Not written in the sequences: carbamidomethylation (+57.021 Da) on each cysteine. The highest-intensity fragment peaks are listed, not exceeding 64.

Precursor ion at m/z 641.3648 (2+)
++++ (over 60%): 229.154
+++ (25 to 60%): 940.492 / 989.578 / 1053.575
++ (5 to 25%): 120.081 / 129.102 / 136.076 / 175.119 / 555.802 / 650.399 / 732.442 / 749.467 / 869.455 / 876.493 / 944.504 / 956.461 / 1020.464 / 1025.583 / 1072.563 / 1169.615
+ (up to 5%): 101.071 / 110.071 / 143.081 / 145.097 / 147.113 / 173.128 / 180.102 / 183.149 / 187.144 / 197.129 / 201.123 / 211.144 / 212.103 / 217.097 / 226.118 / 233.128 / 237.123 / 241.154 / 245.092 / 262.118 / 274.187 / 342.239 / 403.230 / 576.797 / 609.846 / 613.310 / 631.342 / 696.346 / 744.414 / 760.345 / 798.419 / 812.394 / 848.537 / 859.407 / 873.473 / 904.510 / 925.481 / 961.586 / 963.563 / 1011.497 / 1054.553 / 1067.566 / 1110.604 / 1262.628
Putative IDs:
1. KPSPIQM(+15.99)AAIPL: 80%
Observed mass: 1280.715 Da
Peaks accounted for: {"229.154": "y2", "342.239": "y3", "798.419": "b7", "869.455": "b8", "940.492": "b9", "1053.575": "b10", "211.144": "y2-H2O", "876.493": "b9-CH4SO", "989.578": "b10-CH4SO", "1025.583": "a10", "143.081": "int(AA)", "101.071": "imm. Q"}

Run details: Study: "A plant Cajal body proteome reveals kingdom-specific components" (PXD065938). The sample derives from Nicotiana benthamiana. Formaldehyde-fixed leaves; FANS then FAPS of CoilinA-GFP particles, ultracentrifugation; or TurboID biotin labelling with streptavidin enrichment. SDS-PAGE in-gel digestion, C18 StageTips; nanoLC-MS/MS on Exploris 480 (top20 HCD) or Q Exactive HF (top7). Sample details: material: leaf nuclear fractions and isolated Cajal bodies; extract: fluorescence-activated sorted nuclei and particles, crosslink reversed; method: label-free, Orbitrap Exploris 480, top20 HCD; pooled peak list. Cleavage enzyme: trypsin. The peak lists were processed by MaxQuant, which moves fragments of known charge to their 1+ m/z.